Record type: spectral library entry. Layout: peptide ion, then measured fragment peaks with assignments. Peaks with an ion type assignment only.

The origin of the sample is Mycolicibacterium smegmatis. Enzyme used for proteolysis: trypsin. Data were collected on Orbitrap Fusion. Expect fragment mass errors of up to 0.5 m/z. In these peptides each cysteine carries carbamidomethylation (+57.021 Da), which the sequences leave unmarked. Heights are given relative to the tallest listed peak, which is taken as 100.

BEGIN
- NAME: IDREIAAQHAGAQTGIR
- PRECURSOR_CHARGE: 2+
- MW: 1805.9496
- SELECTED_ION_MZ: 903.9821
175.15 = 19 y1, 368.22 = 3 b3-NH3, 385.27 = 4 b3, 486.24 = 4 a4, 497.37 = 7 b4-NH3
514.36 = 3 b4, 517.89 = 4 b9 2+, 553.41 = 4 b10 2+, 590.85 = 4 y12 2+, 617.34 = 4 b12 2+
627.33 = 4 b5, 681.43 = 7 b6-NH3, 702.42 = 6 y7, 760.50 = 9 b15 2+, 773.50 = 13 y8
790.20 = 100 y15 2+, 847.76 = 12 y16 2+, 894.91 = 12 p-H2O 2+, 910.54 = 11 y9, 1017.56 = 9 b9-NH3
1034.45 = 5 b9, 1038.55 = 6 y10, 1105.57 = 3 b10, 1109.72 = 7 y11, 1180.65 = 11 y12
1181.73 = 3 y12 M+1
END
P(correct): 99%

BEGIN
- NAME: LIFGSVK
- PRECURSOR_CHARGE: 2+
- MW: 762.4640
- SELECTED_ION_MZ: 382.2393
120.21 = 14 immonium F, 129.21 = 35 y1-H2O, 147.14 = 49 y1, 199.23 = 100 a2, 227.23 = 10 b2
246.23 = 28 y2, 333.23 = 16 y3, 390.27 = 31 y4, 519.27 = 7 y5-H2O, 537.32 = 61 y5
538.30 = 13 y5 M+1, 650.37 = 11 y6
END
P(correct): 99%

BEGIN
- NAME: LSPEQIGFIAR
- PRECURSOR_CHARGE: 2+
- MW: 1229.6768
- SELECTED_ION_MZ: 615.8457
173.12 = 27 a2, 175.11 = 34 y1, 183.11 = 40 b2-H2O, 359.12 = 27 y3, 506.26 = 20 y4
515.98 = 41 y9 2+, 563.37 = 100 y5, 564.45 = 25 y5 M+1, 676.51 = 65 y6, 804.50 = 86 y7
805.67 = 32 y7 M+1, 933.51 = 51 y8, 934.40 = 30 y8 M+1, 1030.57 = 43 y9
END
P(correct): 99%

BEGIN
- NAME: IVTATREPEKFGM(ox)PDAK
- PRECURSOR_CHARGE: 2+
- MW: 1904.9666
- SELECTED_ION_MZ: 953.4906
129.17 = 16 y1-H2O, 185.17 = 34 a2, 213.13 = 37 b2, 218.17 = 36 y2, 430.26 = 100 y4
634.31 = 17 y6, 642.42 = 15 b6, 771.55 = 34 b7, 845.10 = 57 b15 2+, 997.57 = 16 b9
1020.62 = 34 y9-H2O, 1021.64 = 44 y9-NH3, 1022.66 = 16 y9-NH3 M+1, 1125.74 = 18 b10, 1272.80 = 13 b11
END
P(correct): 99%